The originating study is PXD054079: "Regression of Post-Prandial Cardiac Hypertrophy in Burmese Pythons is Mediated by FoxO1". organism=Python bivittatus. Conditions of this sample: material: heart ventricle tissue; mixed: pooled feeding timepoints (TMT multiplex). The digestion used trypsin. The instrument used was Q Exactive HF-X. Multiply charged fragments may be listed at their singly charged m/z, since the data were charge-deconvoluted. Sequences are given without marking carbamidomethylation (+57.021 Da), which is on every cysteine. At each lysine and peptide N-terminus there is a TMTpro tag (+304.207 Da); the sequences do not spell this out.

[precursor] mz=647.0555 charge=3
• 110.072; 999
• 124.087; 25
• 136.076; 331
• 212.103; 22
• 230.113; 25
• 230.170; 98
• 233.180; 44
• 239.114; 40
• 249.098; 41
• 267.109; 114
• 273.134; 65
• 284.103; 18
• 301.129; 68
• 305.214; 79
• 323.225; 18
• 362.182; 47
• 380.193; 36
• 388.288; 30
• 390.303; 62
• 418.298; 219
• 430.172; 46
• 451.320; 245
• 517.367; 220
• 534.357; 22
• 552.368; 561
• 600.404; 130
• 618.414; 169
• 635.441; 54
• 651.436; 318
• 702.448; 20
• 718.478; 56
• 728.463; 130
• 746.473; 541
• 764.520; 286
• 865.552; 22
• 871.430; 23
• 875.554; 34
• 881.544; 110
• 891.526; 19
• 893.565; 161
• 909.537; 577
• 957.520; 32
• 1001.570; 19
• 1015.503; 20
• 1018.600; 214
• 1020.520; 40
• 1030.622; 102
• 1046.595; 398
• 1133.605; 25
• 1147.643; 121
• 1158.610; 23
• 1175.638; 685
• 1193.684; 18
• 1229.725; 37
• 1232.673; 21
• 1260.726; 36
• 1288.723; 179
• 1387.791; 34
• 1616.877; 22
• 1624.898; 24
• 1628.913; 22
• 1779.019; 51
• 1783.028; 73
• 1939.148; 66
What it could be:
- IVTQYHELVTK (confidence 0.99)
Modified residues: only the fixed ones; Calculated mass: 1938.1435 Da; Share of listed intensity explained: 91%; Bonds covered: 10 of 10
Interpreted peaks: imm. H 110.072, imm. Y 136.076, TQ-H2O internal 212.103, TQ internal 230.113, HE-CO internal 239.114, HE-H2O internal 249.098, HE internal 267.109, YH-CO internal 273.134, YH internal 301.129, whole tag 305.214, HEL-H2O internal 362.182, HEL internal 380.193, a1 390.303, b1 418.298, YHE internal 430.172, y1 451.320, b2 517.367, y2-H2O 534.357, y2 552.368, b3-H2O 600.404, b3 618.414, y3 651.436, a4 718.478, b4-H2O 728.463, b4 746.473, y4 764.520, y5-H2O 875.554, a5 881.544, b5-H2O 891.526, y5 893.565, b5 909.537, a6 1018.600, y6 1030.622, b6 1046.595, a7 1147.643, b7-NH3 1158.610, b7 1175.638, y7 1193.684, a8 1260.726, b8 1288.723, b9 1387.791, parent 1939.148